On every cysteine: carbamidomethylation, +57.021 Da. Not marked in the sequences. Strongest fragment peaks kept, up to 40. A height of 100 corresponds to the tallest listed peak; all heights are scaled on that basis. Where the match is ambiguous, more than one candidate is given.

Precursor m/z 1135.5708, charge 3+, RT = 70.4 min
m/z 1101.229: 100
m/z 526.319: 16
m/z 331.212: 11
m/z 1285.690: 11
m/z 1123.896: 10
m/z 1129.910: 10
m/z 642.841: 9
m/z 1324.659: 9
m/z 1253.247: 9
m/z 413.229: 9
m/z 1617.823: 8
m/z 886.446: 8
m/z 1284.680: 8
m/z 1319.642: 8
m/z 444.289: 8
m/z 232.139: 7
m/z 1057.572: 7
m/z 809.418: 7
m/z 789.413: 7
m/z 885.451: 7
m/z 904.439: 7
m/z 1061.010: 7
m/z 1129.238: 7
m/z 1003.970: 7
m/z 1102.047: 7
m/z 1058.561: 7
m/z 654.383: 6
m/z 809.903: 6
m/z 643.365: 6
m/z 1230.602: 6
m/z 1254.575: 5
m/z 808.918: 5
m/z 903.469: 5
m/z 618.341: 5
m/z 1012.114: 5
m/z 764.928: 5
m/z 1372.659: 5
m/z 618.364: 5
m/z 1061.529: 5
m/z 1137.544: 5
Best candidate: ILASWTNSAIQVLESSSPSLTDSLNGNSSIVGR isolated at M+1 - 25%; or ILASWTNSAIQVLESSSPSLTDSLN[Deamidated]GNSSIVGR - 10%
The extra dalton could be deamidation or an isotope peak.
Precursor neutral mass: 3403.691 Da (M+1 peak)
Fragment matches under the best match: 232.139 = y2+; 331.212 = y3+; 444.289 = y4+; 618.364 = y6+; 789.413 = y8+; 808.918 = y16++; 809.418 = y16++ isotope; 885.451 = y9-H2O+; 886.446 = y9-NH3+; 903.469 = y9+; 1003.970 = y20++; 1057.572 = b10+; 1129.238 = precursor-H2O+++; 1284.680 = b12+; 1285.690 = b12+ isotope; 1319.642 = y13+

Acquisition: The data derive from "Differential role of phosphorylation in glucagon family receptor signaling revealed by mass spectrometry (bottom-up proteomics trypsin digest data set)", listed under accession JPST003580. Sample origin: Homo sapiens. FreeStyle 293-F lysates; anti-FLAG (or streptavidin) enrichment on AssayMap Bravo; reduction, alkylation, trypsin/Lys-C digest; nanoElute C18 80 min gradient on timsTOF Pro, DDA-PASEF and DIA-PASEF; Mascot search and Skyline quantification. Sample conditions: strain: FreeStyle 293-F; material: cells; treatment: GIP (1-42); dose: 1 µM; time: 10 min. For digestion, trypsin was used.